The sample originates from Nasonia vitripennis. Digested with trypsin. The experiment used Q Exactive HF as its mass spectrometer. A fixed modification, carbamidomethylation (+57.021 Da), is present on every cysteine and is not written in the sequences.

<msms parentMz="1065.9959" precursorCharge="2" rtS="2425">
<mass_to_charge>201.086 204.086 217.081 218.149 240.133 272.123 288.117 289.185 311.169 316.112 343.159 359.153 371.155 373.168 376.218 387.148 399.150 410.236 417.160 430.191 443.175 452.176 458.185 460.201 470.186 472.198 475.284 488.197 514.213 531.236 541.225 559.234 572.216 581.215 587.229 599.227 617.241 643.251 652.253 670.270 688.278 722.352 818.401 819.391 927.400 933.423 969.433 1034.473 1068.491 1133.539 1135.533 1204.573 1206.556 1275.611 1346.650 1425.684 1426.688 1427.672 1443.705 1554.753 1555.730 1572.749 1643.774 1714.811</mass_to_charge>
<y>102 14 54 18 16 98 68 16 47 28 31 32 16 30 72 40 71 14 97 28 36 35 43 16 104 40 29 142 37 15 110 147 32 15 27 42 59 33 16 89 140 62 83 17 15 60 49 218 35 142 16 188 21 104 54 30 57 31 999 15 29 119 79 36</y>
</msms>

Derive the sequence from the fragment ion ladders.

Precursor m/z 1065.9959 at 2+ works out to 2129.977 Da neutral mass.

y series | from C-terminus | start H2O + H+ (19.018):
y2 218.149: +199.131 = perhaps A + K (order unknown)
y3 289.185: +71.036 = A
y4 376.218: +87.033 = S
y5 475.284: +99.066 = V
y? 818.401: +343.117 = a stretch that the mass alone does not identify
y? 933.423: +115.022 = D
y? 1034.473: +101.050 = T
y? 1133.539: +99.066 = V
y? 1204.573: +71.034 = A
y? 1275.611: +71.038 = A
y? 1346.650: +71.039 = A
y? 1443.705: +97.055 = P
y? 1572.749: +129.044 = E
y? 1643.774: +71.025 = A
y? 1714.811: +71.037 = A
Last y ion to whole peptide (MH+): 416.17 = a stretch that the mass alone does not identify

From the N-terminus, the b series, with one proton (1.007) as its origin:
b2 217.081: +216.074 = perhaps D + T, or E + S (order unknown)
b3 288.117: +71.036 = A
b4 417.160: +129.043 = E
b5 488.197: +71.037 = A
b6 559.234: +71.037 = A
b7 688.278: +129.044 = E
b? 927.400: +239.122 = a stretch that the mass alone does not identify

What the steps support is <216.074>AEAAEPAAAVTD<343.117>VSA<199.131>; they leave the rest open.

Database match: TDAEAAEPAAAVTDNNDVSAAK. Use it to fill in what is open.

216.074 Da is TD, whose residues add up to 216.075.
343.117 Da is NND, whose residues add up to 343.113.
199.131 Da is AK, whose residues add up to 199.132.
Calculated mass 2129.971 Da; observed 2129.977 Da.

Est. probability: 0.99
Assigned peaks:
int. AE	201.086
b2	217.081
y2	218.149
int. PAA	240.133
int. AEA	272.123
b3	288.117
y3	289.185
int. PAAA	311.169
int. DAE	316.112
int. AEAA	343.159
int. DVSA	373.168
y4	376.218
int. DAEA	387.148
b4-H2O	399.150
int. PAAAV	410.236
b4	417.160
int. VTDN	430.191
a5	460.201
b5-H2O	470.186
y5	475.284
b5	488.197
a6	531.236
b6-H2O	541.225
b6	559.234
b7-H2O	670.270
b7	688.278
y15(2+)	722.352
y8	818.401
b10	927.400
y9	933.423
y10	1034.473
y11	1133.539
y12	1204.573
y13	1275.611
y14	1346.650
y15-H2O	1425.684
y15-NH3	1426.688
y15	1443.705
y16-NH3	1555.730
y16	1572.749
y17	1643.774
y18	1714.811